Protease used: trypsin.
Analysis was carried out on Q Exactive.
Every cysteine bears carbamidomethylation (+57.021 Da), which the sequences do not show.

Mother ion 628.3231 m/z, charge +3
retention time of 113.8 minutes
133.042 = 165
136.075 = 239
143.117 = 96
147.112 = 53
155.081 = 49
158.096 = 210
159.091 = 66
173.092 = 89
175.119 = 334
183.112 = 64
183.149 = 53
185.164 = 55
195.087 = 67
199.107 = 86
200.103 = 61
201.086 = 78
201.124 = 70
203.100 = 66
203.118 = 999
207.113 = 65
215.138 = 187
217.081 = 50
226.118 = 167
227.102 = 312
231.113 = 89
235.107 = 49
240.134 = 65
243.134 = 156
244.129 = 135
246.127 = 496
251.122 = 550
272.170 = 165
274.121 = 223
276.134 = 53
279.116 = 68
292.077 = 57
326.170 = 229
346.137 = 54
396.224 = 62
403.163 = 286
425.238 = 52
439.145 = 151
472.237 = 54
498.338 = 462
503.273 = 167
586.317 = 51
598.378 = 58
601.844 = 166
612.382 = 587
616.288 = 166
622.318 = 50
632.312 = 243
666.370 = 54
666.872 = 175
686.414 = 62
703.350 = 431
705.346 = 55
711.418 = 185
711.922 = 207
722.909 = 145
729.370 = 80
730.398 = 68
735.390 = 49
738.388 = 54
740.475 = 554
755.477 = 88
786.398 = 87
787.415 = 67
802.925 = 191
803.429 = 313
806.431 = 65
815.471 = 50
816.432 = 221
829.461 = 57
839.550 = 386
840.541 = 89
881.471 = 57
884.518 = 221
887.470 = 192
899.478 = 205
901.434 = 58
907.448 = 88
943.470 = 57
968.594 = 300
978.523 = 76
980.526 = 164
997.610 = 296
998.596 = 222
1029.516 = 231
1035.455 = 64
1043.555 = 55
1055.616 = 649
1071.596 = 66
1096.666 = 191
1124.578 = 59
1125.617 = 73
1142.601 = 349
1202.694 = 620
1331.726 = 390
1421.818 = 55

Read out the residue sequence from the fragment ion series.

In neutral form, the 3+ precursor at m/z 628.3231 has a mass of 1881.947 Da.

For the y series, read from the C-terminus and start from water plus a proton (19.018):
y1 175.119: +156.101 = R
y? 498.338: +323.219 = residues left unassigned
y? 612.382: +114.044 = N
y? 740.475: +128.093 = K
y? 839.550: +99.075 = V
y? 968.594: +129.044 = E
y? 1055.616: +87.022 = S
y? 1202.694: +147.078 = F
y? 1331.726: +129.032 = E
Spacing between the final y ion and MH+: 551.23 = residues left unassigned

From the N-terminus, the b series, with one proton (1.007) as its origin:
b2 279.116: +278.109 = a gap consistent with D + Y, or F + M
b3 439.145: +160.029 = C(+57.02)

Joining the ladders at b 439.145 and y 1331.726: 113.09 = L/I

So far the sequence reads [gap 278.109]CLEFSEVKN[gap 323.219]R, with masses in place of the unread parts. L is written for L/I.

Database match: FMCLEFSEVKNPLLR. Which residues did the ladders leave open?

FM accounts for the 278.109 gap (calc. 278.109).
PLL accounts for the 323.219 gap (calc. 323.221).
Whole peptide: calculated 1881.948 Da, measured 1881.947.

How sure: 99%
Fragment annotation: y9 = 1055.616 | y10 = 1202.694 | y5 = 612.382 | y6 = 740.475 | a2 = 251.122 | y4 = 498.338 | y11 = 1331.726 | y7 = 839.550 | y1 = 175.119 | y13++ M+1 = 803.429 | y8 = 968.594 | internal-CLE = 403.163 | y13++ = 802.925 | y10++ = 601.844 | C(cam) immonium = 133.042 | b3 = 439.145 | y12++ = 722.909 | b2 = 279.116 | y11++ = 666.370 | p-H2O+++ = 622.318